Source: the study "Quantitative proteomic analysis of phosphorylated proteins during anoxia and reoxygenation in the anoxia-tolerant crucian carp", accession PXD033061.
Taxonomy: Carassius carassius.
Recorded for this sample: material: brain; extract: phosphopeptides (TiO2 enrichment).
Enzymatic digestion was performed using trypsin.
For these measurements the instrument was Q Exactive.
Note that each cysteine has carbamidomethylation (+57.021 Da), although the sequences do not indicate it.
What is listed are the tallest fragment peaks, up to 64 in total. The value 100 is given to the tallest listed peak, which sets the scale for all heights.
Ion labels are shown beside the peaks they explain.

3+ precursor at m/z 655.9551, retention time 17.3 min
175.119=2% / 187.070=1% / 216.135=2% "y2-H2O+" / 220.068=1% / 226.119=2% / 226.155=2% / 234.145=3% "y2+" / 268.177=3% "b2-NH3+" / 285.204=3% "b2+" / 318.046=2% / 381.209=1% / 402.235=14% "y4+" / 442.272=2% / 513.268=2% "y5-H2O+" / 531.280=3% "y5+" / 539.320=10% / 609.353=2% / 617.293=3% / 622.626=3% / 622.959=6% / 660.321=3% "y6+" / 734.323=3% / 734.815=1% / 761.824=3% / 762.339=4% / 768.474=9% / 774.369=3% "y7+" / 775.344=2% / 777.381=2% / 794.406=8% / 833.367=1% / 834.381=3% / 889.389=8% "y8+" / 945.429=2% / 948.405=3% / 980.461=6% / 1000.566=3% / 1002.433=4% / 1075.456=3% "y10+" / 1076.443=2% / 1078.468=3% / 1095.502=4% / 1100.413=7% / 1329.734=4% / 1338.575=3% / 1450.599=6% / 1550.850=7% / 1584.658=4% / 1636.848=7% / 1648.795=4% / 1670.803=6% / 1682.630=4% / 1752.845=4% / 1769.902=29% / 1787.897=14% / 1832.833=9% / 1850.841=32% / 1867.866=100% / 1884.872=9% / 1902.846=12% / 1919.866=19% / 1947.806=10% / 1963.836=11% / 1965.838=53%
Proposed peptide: KRPLDS(+79.97)NGEDNEEPASK
Certainty: good
Alternatives: none
Bond coverage: 8 of 16; Precursor neutral mass: 1964.843 Da; Stretches of unproven order: K1-R2, P3-N7, G8-E9, P14-A15, S16-K17